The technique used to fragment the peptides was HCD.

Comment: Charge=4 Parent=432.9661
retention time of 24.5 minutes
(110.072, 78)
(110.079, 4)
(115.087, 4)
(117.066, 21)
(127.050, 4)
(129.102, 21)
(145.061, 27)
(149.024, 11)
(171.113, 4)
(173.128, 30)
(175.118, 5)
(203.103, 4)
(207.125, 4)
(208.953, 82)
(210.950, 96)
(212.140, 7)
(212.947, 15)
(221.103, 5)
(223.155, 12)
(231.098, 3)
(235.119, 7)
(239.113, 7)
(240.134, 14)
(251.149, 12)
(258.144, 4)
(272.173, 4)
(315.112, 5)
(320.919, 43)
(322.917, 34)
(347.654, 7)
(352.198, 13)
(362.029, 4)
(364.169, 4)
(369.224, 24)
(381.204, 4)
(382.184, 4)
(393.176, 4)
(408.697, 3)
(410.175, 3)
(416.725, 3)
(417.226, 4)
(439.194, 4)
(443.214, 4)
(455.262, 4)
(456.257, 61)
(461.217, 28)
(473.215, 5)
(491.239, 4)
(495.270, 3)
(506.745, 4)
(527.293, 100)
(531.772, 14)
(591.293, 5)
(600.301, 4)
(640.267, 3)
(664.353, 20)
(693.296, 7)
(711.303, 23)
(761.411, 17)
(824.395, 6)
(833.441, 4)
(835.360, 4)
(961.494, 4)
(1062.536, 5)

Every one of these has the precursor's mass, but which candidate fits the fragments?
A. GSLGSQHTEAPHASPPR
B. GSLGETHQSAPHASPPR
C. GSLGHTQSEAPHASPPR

The peptide is GSLGSQHTEAPHASPPR (A).

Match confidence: confident, 99%
Labelled peaks:
* 527.293 = y5+
* 110.072 = Imm-H
* 456.257 = y4+
* 145.061 = b2+
* 369.224 = y3+
* 117.066 = a2+
* 664.353 = y6+
* 761.411 = y7+
* 240.134 = b3-H2O+
* 531.772 = y10++
* 352.198 = y3-NH3+
* 235.119 = internal PH
* 239.113 = internal HT
* 221.103 = internal HT-H2O
* 1062.536 = y10+
* 175.118 = y1+
* 591.293 = y11-H2O++
* 600.301 = y11++
* 258.144 = b3+
* 381.204 = y7++
* 439.194 = internal HTEA
* 443.214 = y12+++
* 207.125 = internal PH-CO
* 127.050 = b2-H2O+
* 491.239 = y14+++
* 272.173 = y2+
* 203.103 = internal TE-CO
* 961.494 = y9+
* 171.113 = internal LG
* 231.098 = internal TE
* 416.725 = y8++